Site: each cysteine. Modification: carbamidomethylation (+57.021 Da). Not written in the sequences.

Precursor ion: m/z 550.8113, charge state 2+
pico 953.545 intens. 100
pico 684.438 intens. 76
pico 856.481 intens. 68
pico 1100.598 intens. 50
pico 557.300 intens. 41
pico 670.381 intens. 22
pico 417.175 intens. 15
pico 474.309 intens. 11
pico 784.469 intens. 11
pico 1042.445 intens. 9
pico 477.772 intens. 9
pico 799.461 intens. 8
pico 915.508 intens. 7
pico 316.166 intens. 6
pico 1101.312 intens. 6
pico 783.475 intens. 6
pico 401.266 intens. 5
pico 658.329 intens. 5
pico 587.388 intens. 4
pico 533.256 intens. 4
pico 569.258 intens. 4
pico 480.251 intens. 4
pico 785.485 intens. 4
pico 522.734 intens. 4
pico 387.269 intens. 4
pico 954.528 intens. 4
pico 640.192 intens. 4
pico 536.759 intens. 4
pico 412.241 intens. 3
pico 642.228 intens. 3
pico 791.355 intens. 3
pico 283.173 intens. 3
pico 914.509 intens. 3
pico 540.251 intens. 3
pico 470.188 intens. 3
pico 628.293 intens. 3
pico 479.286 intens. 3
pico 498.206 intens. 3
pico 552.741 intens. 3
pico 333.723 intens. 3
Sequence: FPGDPLSVLR [probable, 90%]
Theoretical neutral mass: 1099.6026 Da; Matched intensity: 64%; Bond coverage: 7 of 9; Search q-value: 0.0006; Measured neutral mass: 1099.608 Da; Order not fixed by the main ion series: V8-R10
Fragment annotation:
mz,ion
953.545,y9
684.438,y6
856.481,y8
1100.598,precursor
417.175,b4
474.309,y4
799.461,y7
587.388,y5
387.269,y3
333.723,y6-18(2+)

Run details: Proteolysis: trypsin. Data acquired on timsTOF Pro.